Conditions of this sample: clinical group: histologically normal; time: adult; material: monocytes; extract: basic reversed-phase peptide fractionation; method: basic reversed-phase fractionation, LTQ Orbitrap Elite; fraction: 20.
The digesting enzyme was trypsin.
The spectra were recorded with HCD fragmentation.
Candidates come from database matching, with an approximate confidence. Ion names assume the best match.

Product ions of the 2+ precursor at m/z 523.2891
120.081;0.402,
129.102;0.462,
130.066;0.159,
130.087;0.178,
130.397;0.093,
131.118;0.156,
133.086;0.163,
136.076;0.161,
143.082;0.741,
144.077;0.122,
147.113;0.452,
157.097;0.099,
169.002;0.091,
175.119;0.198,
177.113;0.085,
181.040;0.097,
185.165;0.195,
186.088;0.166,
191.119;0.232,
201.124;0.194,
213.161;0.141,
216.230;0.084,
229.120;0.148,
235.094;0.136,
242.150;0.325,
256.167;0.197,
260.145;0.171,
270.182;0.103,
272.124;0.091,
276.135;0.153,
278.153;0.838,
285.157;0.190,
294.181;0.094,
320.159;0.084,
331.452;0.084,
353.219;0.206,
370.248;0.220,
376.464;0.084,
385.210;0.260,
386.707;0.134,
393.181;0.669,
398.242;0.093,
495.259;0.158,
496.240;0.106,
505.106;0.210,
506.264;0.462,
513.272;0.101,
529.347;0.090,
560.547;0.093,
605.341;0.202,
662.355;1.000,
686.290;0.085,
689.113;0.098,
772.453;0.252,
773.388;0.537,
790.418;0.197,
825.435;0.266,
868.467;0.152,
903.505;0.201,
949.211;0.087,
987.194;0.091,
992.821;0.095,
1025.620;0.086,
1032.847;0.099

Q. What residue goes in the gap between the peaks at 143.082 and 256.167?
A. The gap amounts to 113.085; the matching residue is leucine or isoleucine (L/I) at residue mass 113.084.

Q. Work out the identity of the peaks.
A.
662.355: y6
278.153: y2
143.082: b1
393.181: y3
773.388: y7-17
129.102: y1-18
506.264: y4
147.113: y1
242.150: internal LQ
385.210: internal GVID
903.505: y8
256.167: b2
790.418: y7
185.165: internal VI-28
201.124: internal ID-28
285.157: internal QGV
130.087: y1-17
260.145: y2-18
186.088: internal QG
229.120: internal ID
213.161: internal VI
386.707: y7-18^2
270.182: internal GVI
157.097: internal GV
398.242: internal LQGV

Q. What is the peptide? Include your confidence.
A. (+43.01)-VLQGVIDMK
Certainty: 99%

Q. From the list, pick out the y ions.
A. y1, y2, y3, y4, y6, y7 and y8.

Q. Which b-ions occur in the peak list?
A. b1 and b2.

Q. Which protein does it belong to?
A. Armadillo repeat-containing protein 8 (ARMC8, Q8IUR7), residues 36 to 44.

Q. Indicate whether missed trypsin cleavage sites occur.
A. None were missed.